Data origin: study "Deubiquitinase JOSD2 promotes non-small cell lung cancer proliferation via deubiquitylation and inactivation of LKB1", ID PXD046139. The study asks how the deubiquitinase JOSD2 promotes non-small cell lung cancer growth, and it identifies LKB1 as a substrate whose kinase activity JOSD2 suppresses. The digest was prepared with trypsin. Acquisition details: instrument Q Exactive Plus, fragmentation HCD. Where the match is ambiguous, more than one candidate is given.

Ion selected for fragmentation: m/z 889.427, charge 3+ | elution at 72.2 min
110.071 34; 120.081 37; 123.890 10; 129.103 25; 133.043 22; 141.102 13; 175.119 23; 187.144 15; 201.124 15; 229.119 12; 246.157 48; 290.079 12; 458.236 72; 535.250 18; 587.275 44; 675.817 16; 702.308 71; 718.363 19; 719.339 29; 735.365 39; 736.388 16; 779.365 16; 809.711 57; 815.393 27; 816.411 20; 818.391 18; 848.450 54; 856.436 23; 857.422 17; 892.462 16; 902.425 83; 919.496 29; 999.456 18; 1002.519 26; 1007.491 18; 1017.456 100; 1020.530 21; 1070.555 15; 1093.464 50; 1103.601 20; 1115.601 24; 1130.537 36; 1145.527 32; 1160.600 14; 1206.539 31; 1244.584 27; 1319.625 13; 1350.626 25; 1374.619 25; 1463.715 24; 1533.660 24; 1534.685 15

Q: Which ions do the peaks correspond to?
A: 175.12 y1 +R, 246.16 y2 +A, 458.24 y4 +PD, 587.28 y5 +E, 702.31 y6 +D, 815.39 y7 +L, 902.43 y8 +S, 1017.46 y9 +D, 1130.54 y10 +L, 1244.58 y11 +N, 1533.66 y13 +C[Carbamidomethyl]E, 535.25 b4, 735.37 b6 +SI, 848.45 b7 +I, 919.50 b8 +A, 1020.53 b9 +T, 999.46 y9-H2O, 1002.52 b9-H2O, 1115.60 b10-H2O, 816.41 b14-H2O++, 201.12 int SI, 229.12 int LD, 290.08 int C[Carbamidomethyl]E, 133.04 imm C(cam)

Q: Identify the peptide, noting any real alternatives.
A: NKYESIIATLC[Carbamidomethyl]ENLDSLDEPDAR (prob. 0.99)

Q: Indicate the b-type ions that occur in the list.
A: b4, b6, b7, b8 and b9.